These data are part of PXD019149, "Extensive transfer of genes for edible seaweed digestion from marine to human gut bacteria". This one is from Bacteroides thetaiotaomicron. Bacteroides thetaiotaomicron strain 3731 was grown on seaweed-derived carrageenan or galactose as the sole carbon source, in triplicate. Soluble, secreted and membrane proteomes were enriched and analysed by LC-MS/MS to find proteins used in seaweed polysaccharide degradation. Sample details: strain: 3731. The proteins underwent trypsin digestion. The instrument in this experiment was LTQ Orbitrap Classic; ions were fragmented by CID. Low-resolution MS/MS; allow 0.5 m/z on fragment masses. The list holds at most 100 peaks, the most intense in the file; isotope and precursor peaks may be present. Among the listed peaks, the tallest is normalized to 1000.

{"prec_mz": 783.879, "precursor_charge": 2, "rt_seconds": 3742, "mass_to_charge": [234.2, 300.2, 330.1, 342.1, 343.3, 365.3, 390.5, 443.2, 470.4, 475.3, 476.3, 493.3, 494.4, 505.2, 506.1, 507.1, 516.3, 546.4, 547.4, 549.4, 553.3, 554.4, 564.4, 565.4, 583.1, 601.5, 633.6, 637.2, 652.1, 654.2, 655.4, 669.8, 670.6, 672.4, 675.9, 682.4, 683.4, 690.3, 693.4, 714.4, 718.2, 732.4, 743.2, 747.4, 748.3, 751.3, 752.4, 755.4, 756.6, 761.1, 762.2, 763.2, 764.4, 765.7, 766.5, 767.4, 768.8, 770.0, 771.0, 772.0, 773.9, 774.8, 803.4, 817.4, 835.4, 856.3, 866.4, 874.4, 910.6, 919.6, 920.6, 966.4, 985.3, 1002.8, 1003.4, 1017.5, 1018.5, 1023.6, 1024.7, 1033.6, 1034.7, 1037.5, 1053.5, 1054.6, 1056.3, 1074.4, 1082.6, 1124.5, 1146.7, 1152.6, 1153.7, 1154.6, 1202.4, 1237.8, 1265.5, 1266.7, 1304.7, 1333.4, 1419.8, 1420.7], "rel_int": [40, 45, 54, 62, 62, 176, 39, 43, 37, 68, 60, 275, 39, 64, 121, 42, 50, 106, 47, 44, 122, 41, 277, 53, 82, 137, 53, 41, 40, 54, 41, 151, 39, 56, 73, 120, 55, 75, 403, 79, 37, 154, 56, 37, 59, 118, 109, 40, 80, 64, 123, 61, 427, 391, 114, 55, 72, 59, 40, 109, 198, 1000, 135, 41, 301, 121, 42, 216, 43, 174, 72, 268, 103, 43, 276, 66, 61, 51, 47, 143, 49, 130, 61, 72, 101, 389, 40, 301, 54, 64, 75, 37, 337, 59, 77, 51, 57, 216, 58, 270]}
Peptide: SELISAMAAEAQMSK - 99%
Modifications: none
Protein match: DNA-binding protein HU-beta (hupB, A0A0P0EZV0)
Protein positions: 4-18
Observed mass: 1565.743 Da
Peak annotations:
- 234.2: y2 +SK
- 365.3: y3 +M
- 493.3: y4 +Q
- 564.4: y5 +A
- 693.4: y6 +E
- 764.4: y7 +A
- 835.4: y8 +A
- 966.4: y9 +M
- 1037.5: y10 +A
- 1124.5: y11 +S
- 1237.8: y12 +I
- 675.9: y13++ +L
- 443.2: b4
- 601.5: b6 +SA
- 732.4: b7 +M
- 803.4: b8 +A
- 874.4: b9 +A
- 1003.4: b10 +E
- 1074.4: b11 +A
- 1202.4: b12 +Q
- 1420.7: b14 +MS
- 747.4: y7-NH3
- 817.4: y8-H2O
- 714.4: b7-H2O
- 774.8: parent-H2O++
- 494.4: y4 13C
- 565.4: y5 13C